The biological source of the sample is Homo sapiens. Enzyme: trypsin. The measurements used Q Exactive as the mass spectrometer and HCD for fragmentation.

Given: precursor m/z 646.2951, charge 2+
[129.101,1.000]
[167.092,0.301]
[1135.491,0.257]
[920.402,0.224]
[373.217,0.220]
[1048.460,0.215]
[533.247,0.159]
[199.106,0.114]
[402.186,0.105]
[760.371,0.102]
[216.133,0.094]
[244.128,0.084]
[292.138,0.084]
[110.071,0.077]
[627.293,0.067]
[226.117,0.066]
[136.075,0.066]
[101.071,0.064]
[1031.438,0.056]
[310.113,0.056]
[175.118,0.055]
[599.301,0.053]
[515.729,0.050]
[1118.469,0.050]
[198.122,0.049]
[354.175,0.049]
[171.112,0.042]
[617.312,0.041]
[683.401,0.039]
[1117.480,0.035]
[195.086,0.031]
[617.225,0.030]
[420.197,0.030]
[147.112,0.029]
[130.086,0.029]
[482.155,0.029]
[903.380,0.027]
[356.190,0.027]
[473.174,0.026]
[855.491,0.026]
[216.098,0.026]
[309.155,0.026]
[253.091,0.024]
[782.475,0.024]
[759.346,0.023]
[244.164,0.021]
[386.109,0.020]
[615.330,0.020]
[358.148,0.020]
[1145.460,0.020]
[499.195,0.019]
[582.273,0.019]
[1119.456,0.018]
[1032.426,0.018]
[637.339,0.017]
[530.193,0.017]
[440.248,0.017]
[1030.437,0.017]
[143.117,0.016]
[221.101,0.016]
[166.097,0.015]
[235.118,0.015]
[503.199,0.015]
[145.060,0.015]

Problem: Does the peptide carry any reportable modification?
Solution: Yes, it bears carbamidomethylation on the N-terminus, carbamidomethylation on C4 and carbamidomethylation on C7.

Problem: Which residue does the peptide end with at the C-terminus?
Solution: R = arginine.

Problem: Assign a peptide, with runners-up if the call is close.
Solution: [Carbamidomethyl]-VSQC[Carbamidomethyl]NLC[Carbamidomethyl]PTR (strong, 85%)

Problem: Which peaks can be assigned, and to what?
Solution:
m/z 101.071: imm Q
m/z 129.101: a1
m/z 171.112: internal-PT-CO
m/z 175.118: y1
m/z 199.106: internal-PT
m/z 216.098: internal-SQ
m/z 216.133: a2
m/z 226.117: b2-H2O
m/z 244.128: b2
m/z 354.175: b3-H2O
m/z 356.190: y3-NH3
m/z 373.217: y3
m/z 515.729: y8-H2O^2
m/z 533.247: y4
m/z 759.346: b6
m/z 760.371: y6
m/z 903.380: y7-NH3
m/z 920.402: y7
m/z 1031.438: y8-NH3
m/z 1048.460: y8
m/z 1117.480: b9
m/z 1118.469: y9-NH3
m/z 1135.491: y9

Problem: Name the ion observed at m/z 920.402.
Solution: The identity of the m/z 920.402 peak is y7: the last 7 residues (CNLCPTR), charge 1+.